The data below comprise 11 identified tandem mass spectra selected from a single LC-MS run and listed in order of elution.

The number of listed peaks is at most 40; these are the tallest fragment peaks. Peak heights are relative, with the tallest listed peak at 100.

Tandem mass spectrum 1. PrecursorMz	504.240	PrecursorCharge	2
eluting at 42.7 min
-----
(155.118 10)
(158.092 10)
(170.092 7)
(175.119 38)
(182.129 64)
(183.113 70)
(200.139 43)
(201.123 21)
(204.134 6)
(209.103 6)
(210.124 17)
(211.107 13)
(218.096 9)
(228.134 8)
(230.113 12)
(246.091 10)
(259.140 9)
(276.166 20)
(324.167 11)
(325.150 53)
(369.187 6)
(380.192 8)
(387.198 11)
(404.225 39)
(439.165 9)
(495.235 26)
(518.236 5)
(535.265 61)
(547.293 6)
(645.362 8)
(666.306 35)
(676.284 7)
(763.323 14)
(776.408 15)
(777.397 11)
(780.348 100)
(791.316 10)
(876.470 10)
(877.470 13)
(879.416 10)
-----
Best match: QVNMMQTR
Conf.: 99%
Monoisotopic mass: 1006.4688 Da
Taxon: Ruegeria pomeroyi
Fragment matches:
-----
(155.118 10) <?>
(158.092 10) <y1-NH3>
(170.092 7) <?>
(175.119 38) <y1>
(182.129 64) <?>
(183.113 70) <?>
(200.139 43) <a2>
(201.123 21) <?>
(204.134 6) <?>
(209.103 6) <?>
(210.124 17) <b2-H2O>
(211.107 13) <b2-NH3>
(218.096 9) <int NM-CO>
(228.134 8) <b2>
(230.113 12) <int QT>
(246.091 10) <int NM>
(259.140 9) <y2-NH3>
(276.166 20) <y2>
(324.167 11) <b3-H2O>
(325.150 53) <b3-NH3>
(369.187 6) <?>
(380.192 8) <?>
(387.198 11) <y3-NH3>
(404.225 39) <y3>
(439.165 9) <?>
(495.235 26) <parent-H2O++>
(518.236 5) <y4-NH3>
(535.265 61) <y4>
(547.293 6) <?>
(645.362 8) <?>
(666.306 35) <y5>
(676.284 7) <?>
(763.323 14) <y6-NH3>
(776.408 15) <?>
(777.397 11) <?>
(780.348 100) <y6>
(791.316 10) <?>
(876.470 10) <?>
(877.470 13) <?>
(879.416 10) <y7>
-----

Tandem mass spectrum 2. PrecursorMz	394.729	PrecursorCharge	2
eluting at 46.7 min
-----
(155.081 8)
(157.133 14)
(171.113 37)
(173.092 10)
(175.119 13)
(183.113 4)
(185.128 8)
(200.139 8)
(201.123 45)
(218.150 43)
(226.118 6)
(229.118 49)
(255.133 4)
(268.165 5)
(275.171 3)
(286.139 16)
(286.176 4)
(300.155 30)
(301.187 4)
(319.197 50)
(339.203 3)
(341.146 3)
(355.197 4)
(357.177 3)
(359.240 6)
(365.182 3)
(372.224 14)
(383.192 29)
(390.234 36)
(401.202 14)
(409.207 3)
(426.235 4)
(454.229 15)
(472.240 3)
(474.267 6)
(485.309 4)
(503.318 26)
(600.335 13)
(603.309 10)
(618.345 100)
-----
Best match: GIDLATAK
Conf.: 99%
Monoisotopic mass: 787.4440 Da
Taxon: Ruegeria pomeroyi
Fragment matches:
-----
(155.081 8) <int AT-H2O>
(157.133 14) <int LA-CO>
(171.113 37) <b2>
(173.092 10) <int AT>
(175.119 13) <?>
(183.113 4) <?>
(185.128 8) <int LA>
(200.139 8) <y2-H2O>
(201.123 45) <y2-NH3>
(218.150 43) <y2>
(226.118 6) <?>
(229.118 49) <int ID>
(255.133 4) <?>
(268.165 5) <int LAT-H2O>
(275.171 3) <?>
(286.139 16) <b3>
(286.176 4) <int LAT>
(300.155 30) <int DLA>
(301.187 4) <y3-H2O>
(319.197 50) <y3>
(339.203 3) <?>
(341.146 3) <?>
(355.197 4) <?>
(357.177 3) <?>
(359.240 6) <?>
(365.182 3) <?>
(372.224 14) <y4-H2O>
(383.192 29) <?>
(390.234 36) <y4>
(401.202 14) <int DLAT>
(409.207 3) <?>
(426.235 4) <?>
(454.229 15) <?>
(472.240 3) <?>
(474.267 6) <?>
(485.309 4) <y5-H2O>
(503.318 26) <y5>
(600.335 13) <y6-H2O>
(603.309 10) <?>
(618.345 100) <y6>
-----

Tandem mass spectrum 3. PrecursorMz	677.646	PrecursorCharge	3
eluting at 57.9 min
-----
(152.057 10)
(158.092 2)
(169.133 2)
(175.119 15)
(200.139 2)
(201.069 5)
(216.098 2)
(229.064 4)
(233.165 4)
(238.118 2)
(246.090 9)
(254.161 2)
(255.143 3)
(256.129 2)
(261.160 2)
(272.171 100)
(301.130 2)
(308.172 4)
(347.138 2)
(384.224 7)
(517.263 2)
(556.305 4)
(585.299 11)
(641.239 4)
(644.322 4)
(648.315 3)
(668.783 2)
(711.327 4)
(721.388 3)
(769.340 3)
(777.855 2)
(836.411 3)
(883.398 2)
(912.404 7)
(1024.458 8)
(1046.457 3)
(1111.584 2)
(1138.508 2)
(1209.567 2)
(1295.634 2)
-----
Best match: MNTGFANPSAKPDDPTDPR
Conf.: 90%
Monoisotopic mass: 2029.9164 Da
Taxon: Ruegeria pomeroyi
Fragment matches:
-----
(152.057 10) <?>
(158.092 2) <y1-NH3>
(169.133 2) <?>
(175.119 15) <y1>
(200.139 2) <int AK>
(201.069 5) <?>
(216.098 2) <int NT>
(229.064 4) <b2-NH3>
(233.165 4) <?>
(238.118 2) <int PSA-H2O>
(246.090 9) <b2>
(254.161 2) <y2-H2O>
(255.143 3) <y2-NH3>
(256.129 2) <int PSA>
(261.160 2) <?>
(272.171 100) <y2>
(301.130 2) <?>
(308.172 4) <?>
(347.138 2) <b3>
(384.224 7) <int PSAK>
(517.263 2) <?>
(556.305 4) <?>
(585.299 11) <y5>
(641.239 4) <int PDDPTD>
(644.322 4) <?>
(648.315 3) <y12++>
(668.783 2) <?>
(711.327 4) <?>
(721.388 3) <?>
(769.340 3) <?>
(777.855 2) <?>
(836.411 3) <?>
(883.398 2) <?>
(912.404 7) <y8>
(1024.458 8) <?>
(1046.457 3) <?>
(1111.584 2) <?>
(1138.508 2) <?>
(1209.567 2) <?>
(1295.634 2) <?>
-----

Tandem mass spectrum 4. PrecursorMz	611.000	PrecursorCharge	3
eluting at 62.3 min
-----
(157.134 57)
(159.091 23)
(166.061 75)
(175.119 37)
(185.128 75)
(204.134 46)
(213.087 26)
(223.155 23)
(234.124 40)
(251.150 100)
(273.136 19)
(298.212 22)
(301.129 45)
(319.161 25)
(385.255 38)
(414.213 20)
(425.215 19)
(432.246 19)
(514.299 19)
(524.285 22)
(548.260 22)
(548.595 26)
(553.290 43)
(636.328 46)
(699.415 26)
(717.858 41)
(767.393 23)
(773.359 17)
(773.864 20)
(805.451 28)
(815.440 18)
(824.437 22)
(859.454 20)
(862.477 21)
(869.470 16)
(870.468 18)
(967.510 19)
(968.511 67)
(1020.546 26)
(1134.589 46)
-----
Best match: IALVYHNSAYGKEPIR
Conf.: 99%
Monoisotopic mass: 1829.9788 Da
Taxon: Ruegeria pomeroyi
Fragment matches:
-----
(157.134 57) <a2>
(159.091 23) <?>
(166.061 75) <?>
(175.119 37) <y1>
(185.128 75) <b2>
(204.134 46) <?>
(213.087 26) <?>
(223.155 23) <?>
(234.124 40) <?>
(251.150 100) <?>
(273.136 19) <?>
(298.212 22) <b3>
(301.129 45) <?>
(319.161 25) <?>
(385.255 38) <y3>
(414.213 20) <?>
(425.215 19) <?>
(432.246 19) <?>
(514.299 19) <y4>
(524.285 22) <?>
(548.260 22) <?>
(548.595 26) <?>
(553.290 43) <?>
(636.328 46) <y11++>
(699.415 26) <y6>
(717.858 41) <y12++>
(767.393 23) <y13++>
(773.359 17) <?>
(773.864 20) <?>
(805.451 28) <?>
(815.440 18) <?>
(824.437 22) <?>
(859.454 20) <y15++>
(862.477 21) <y7>
(869.470 16) <?>
(870.468 18) <?>
(967.510 19) <?>
(968.511 67) <?>
(1020.546 26) <y9>
(1134.589 46) <y10>
-----

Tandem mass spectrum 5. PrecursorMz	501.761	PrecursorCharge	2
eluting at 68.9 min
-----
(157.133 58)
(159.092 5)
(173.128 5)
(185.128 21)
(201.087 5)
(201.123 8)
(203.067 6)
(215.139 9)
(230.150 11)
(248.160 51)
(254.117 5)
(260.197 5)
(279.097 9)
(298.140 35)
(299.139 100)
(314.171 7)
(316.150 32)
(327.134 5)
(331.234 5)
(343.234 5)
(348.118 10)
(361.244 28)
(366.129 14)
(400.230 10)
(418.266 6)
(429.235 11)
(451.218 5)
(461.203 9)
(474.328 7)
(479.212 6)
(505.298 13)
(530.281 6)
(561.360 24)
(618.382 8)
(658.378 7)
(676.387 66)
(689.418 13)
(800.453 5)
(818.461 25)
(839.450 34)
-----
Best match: YYDSLLTK
Conf.: 99%
Monoisotopic mass: 1001.5070 Da
Taxon: Ruegeria pomeroyi
Fragment matches:
-----
(157.133 58) <?>
(159.092 5) <?>
(173.128 5) <int SL-CO>
(185.128 21) <?>
(201.087 5) <?>
(201.123 8) <int SL>
(203.067 6) <int DS>
(215.139 9) <int LT>
(230.150 11) <y2-H2O>
(248.160 51) <y2>
(254.117 5) <?>
(260.197 5) <?>
(279.097 9) <int YD>
(298.140 35) <int DSL-H2O>
(299.139 100) <a2>
(314.171 7) <?>
(316.150 32) <int DSL>
(327.134 5) <b2>
(331.234 5) <?>
(343.234 5) <y3-H2O>
(348.118 10) <int YDS-H2O>
(361.244 28) <y3>
(366.129 14) <int YDS>
(400.230 10) <?>
(418.266 6) <?>
(429.235 11) <int DSLL>
(451.218 5) <?>
(461.203 9) <?>
(474.328 7) <y4>
(479.212 6) <int YDSL>
(505.298 13) <?>
(530.281 6) <?>
(561.360 24) <y5>
(618.382 8) <?>
(658.378 7) <y6-H2O>
(676.387 66) <y6>
(689.418 13) <?>
(800.453 5) <?>
(818.461 25) <?>
(839.450 34) <y7>
-----
Probable co-eluting peptide: AIEALSSAIK (2+), giving b2 185.128, y2 260.197, b3 314.171, y3 331.234, y4 418.266, y5 505.298, y6 618.382, y7 689.418, y8 818.461

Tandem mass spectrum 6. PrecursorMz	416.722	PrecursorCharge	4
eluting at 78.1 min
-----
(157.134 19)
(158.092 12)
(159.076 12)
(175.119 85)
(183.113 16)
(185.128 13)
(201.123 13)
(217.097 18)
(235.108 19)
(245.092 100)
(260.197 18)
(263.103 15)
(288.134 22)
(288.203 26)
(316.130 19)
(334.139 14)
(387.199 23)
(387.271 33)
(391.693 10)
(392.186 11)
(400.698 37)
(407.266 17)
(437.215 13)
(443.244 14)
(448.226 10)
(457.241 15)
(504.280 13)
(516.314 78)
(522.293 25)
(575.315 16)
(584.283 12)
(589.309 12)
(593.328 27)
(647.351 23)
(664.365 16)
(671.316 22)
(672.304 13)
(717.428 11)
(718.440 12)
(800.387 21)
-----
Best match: KARGEEELSAADFLK
Conf.: 99%
Monoisotopic mass: 1662.8577 Da
Taxon: Ruegeria pomeroyi
Fragment matches:
-----
(157.134 19) <?>
(158.092 12) <?>
(159.076 12) <?>
(175.119 85) <?>
(183.113 16) <b2-NH3>
(185.128 13) <?>
(201.123 13) <?>
(217.097 18) <?>
(235.108 19) <?>
(245.092 100) <?>
(260.197 18) <y2>
(263.103 15) <?>
(288.134 22) <?>
(288.203 26) <?>
(316.130 19) <?>
(334.139 14) <int ADF>
(387.199 23) <?>
(387.271 33) <?>
(391.693 10) <b7-H2O++>
(392.186 11) <b7-NH3++>
(400.698 37) <b7++>
(407.266 17) <y3>
(437.215 13) <?>
(443.244 14) <?>
(448.226 10) <?>
(457.241 15) <b8++>
(504.280 13) <y4-H2O>
(516.314 78) <?>
(522.293 25) <y4>
(575.315 16) <y5-H2O>
(584.283 12) <?>
(589.309 12) <?>
(593.328 27) <y5>
(647.351 23) <?>
(664.365 16) <y6>
(671.316 22) <?>
(672.304 13) <?>
(717.428 11) <?>
(718.440 12) <?>
(800.387 21) <b7>
-----

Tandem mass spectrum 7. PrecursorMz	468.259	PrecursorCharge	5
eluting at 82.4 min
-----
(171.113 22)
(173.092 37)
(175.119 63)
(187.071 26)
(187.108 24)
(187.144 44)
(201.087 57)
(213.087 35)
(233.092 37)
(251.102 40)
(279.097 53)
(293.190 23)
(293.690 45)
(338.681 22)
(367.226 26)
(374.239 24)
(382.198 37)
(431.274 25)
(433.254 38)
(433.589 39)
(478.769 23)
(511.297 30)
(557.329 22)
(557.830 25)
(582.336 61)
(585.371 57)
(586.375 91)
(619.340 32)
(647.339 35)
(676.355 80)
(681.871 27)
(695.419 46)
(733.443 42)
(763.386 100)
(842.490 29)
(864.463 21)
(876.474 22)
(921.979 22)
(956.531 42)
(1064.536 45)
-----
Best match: VGLKPDVADRLPAELSGGMQKR
Conf.: 90%
Monoisotopic mass: 2336.2634 Da
Taxon: Ruegeria pomeroyi
Fragment matches:
-----
(171.113 22) <?>
(173.092 37) <?>
(175.119 63) <y1>
(187.071 26) <?>
(187.108 24) <?>
(187.144 44) <?>
(201.087 57) <?>
(213.087 35) <?>
(233.092 37) <?>
(251.102 40) <?>
(279.097 53) <?>
(293.190 23) <?>
(293.690 45) <?>
(338.681 22) <y6++>
(367.226 26) <?>
(374.239 24) <?>
(382.198 37) <y7++>
(431.274 25) <y3>
(433.254 38) <?>
(433.589 39) <?>
(478.769 23) <?>
(511.297 30) <?>
(557.329 22) <?>
(557.830 25) <?>
(582.336 61) <?>
(585.371 57) <?>
(586.375 91) <?>
(619.340 32) <y5>
(647.339 35) <y18+++>
(676.355 80) <y6>
(681.871 27) <?>
(695.419 46) <?>
(733.443 42) <?>
(763.386 100) <y7>
(842.490 29) <?>
(864.463 21) <y16++>
(876.474 22) <y8>
(921.979 22) <y17++>
(956.531 42) <?>
(1064.536 45) <?>
-----

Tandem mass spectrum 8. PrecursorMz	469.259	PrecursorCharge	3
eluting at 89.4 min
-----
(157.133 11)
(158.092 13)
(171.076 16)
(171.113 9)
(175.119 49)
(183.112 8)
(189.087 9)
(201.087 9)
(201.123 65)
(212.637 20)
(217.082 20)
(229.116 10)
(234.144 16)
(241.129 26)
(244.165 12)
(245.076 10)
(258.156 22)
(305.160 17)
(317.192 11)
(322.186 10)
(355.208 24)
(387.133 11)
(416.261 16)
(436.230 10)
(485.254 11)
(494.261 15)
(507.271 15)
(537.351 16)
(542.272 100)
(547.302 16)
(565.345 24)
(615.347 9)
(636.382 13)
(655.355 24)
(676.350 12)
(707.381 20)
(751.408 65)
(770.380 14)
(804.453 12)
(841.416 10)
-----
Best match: TRPPLADIGYFR
Conf.: 99%
Monoisotopic mass: 1404.7514 Da
Taxon: Ruegeria pomeroyi
Fragment matches:
-----
(157.133 11) <?>
(158.092 13) <y1-NH3>
(171.076 16) <?>
(171.113 9) <int IG>
(175.119 49) <y1>
(183.112 8) <?>
(189.087 9) <?>
(201.087 9) <?>
(201.123 65) <int DI-CO>
(212.637 20) <?>
(217.082 20) <?>
(229.116 10) <int DI>
(234.144 16) <?>
(241.129 26) <b2-NH3>
(244.165 12) <?>
(245.076 10) <?>
(258.156 22) <b2>
(305.160 17) <y2-NH3>
(317.192 11) <?>
(322.186 10) <y2>
(355.208 24) <b3>
(387.133 11) <?>
(416.261 16) <?>
(436.230 10) <?>
(485.254 11) <y3>
(494.261 15) <int PPLAD>
(507.271 15) <?>
(537.351 16) <a5>
(542.272 100) <y4>
(547.302 16) <?>
(565.345 24) <b5>
(615.347 9) <?>
(636.382 13) <b6>
(655.355 24) <y5>
(676.350 12) <?>
(707.381 20) <?>
(751.408 65) <b7>
(770.380 14) <y6>
(804.453 12) <?>
(841.416 10) <y7>
-----

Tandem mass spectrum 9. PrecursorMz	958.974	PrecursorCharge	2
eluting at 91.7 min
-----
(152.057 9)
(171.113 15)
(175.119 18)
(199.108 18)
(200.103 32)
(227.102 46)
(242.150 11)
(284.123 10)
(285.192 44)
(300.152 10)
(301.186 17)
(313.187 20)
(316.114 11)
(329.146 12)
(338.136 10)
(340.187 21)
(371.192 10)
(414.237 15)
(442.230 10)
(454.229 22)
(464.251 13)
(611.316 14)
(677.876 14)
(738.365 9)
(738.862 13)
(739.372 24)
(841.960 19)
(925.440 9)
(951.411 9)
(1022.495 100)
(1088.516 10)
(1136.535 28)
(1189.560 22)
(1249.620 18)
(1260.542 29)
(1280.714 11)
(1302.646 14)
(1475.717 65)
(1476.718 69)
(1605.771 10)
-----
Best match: AAGIEPELNPGEGAFYGPK
Conf.: 99%
Monoisotopic mass: 1915.9316 Da
Taxon: Ruegeria pomeroyi
Fragment matches:
-----
(152.057 9) <?>
(171.113 15) <int GI>
(175.119 18) <?>
(199.108 18) <int EP-CO>
(200.103 32) <b3>
(227.102 46) <int EP>
(242.150 11) <int AGI>
(284.123 10) <int PGE>
(285.192 44) <a4>
(300.152 10) <?>
(301.186 17) <y3>
(313.187 20) <b4>
(316.114 11) <?>
(329.146 12) <?>
(338.136 10) <?>
(340.187 21) <int IEP>
(371.192 10) <int AGIE>
(414.237 15) <a5>
(442.230 10) <b5>
(454.229 22) <int PELN>
(464.251 13) <y4>
(611.316 14) <y5>
(677.876 14) <?>
(738.365 9) <y14++>
(738.862 13) <y14++ M+1>
(739.372 24) <y7>
(841.960 19) <?>
(925.440 9) <y9>
(951.411 9) <?>
(1022.495 100) <y10>
(1088.516 10) <?>
(1136.535 28) <y11>
(1189.560 22) <?>
(1249.620 18) <y12>
(1260.542 29) <?>
(1280.714 11) <?>
(1302.646 14) <?>
(1475.717 65) <y14>
(1476.718 69) <y14 M+1>
(1605.771 10) <?>
-----

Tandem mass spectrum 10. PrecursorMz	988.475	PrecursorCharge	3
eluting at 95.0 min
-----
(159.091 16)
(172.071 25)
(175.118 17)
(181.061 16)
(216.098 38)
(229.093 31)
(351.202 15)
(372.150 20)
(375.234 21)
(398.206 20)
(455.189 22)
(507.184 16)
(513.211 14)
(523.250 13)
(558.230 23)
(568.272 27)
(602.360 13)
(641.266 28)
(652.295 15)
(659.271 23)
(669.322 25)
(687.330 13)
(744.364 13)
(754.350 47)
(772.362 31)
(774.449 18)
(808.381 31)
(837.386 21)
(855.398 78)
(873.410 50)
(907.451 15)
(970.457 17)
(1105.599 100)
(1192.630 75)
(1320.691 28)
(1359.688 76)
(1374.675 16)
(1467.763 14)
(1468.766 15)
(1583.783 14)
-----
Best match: SQPTAQVQFDDC(+57.02)KVPAGNLVGVEGDGFK
Conf.: 90%
Monoisotopic mass: 2962.4131 Da
Taxon: Ruegeria pomeroyi
Fragment matches:
-----
(159.091 16) <?>
(172.071 25) <?>
(175.118 17) <?>
(181.061 16) <?>
(216.098 38) <b2>
(229.093 31) <?>
(351.202 15) <y3>
(372.150 20) <?>
(375.234 21) <?>
(398.206 20) <int QPTA>
(455.189 22) <?>
(507.184 16) <?>
(513.211 14) <?>
(523.250 13) <y5>
(558.230 23) <?>
(568.272 27) <?>
(602.360 13) <?>
(641.266 28) <?>
(652.295 15) <y6>
(659.271 23) <?>
(669.322 25) <?>
(687.330 13) <?>
(744.364 13) <?>
(754.350 47) <?>
(772.362 31) <?>
(774.449 18) <?>
(808.381 31) <y8>
(837.386 21) <?>
(855.398 78) <?>
(873.410 50) <?>
(907.451 15) <y9>
(970.457 17) <b9-NH3>
(1105.599 100) <?>
(1192.630 75) <?>
(1320.691 28) <?>
(1359.688 76) <y14>
(1374.675 16) <y26++>
(1467.763 14) <?>
(1468.766 15) <?>
(1583.783 14) <?>
-----

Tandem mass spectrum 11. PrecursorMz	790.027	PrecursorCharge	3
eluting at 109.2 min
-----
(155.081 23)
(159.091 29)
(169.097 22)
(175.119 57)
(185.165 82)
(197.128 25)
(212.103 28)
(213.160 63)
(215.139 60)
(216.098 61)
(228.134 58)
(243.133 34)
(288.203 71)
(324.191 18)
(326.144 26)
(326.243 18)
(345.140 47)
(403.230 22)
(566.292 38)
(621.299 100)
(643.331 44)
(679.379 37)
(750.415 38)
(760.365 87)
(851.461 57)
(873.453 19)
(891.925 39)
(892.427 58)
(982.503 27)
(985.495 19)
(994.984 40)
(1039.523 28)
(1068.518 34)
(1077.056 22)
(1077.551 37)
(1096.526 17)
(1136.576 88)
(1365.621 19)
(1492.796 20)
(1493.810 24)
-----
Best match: SQEWFDNPNNPGMTALYVER
Conf.: 99%
Monoisotopic mass: 2367.0590 Da
Taxon: Ruegeria pomeroyi
Fragment matches:
-----
(155.081 23) <?>
(159.091 29) <imm W>
(169.097 22) <?>
(175.119 57) <y1>
(185.165 82) <?>
(197.128 25) <?>
(212.103 28) <?>
(213.160 63) <?>
(215.139 60) <?>
(216.098 61) <b2>
(228.134 58) <?>
(243.133 34) <?>
(288.203 71) <?>
(324.191 18) <?>
(326.144 26) <int NPN>
(326.243 18) <?>
(345.140 47) <b3>
(403.230 22) <y3>
(566.292 38) <y4>
(621.299 100) <?>
(643.331 44) <?>
(679.379 37) <y5>
(750.415 38) <y6>
(760.365 87) <?>
(851.461 57) <y7>
(873.453 19) <?>
(891.925 39) <?>
(892.427 58) <?>
(982.503 27) <y8>
(985.495 19) <?>
(994.984 40) <?>
(1039.523 28) <y9>
(1068.518 34) <?>
(1077.056 22) <?>
(1077.551 37) <?>
(1096.526 17) <?>
(1136.576 88) <y10>
(1365.621 19) <?>
(1492.796 20) <?>
(1493.810 24) <?>
-----

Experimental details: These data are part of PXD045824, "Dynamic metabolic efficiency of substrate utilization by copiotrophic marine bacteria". Species in the dataset: Alteromonas macleodii and Ruegeria pomeroyi DSS-3. Recorded for this sample: strain: DSS-3; material: cells; medium: glucose + acetate. Digestion of the proteins employed trypsin. Run on Orbitrap Fusion.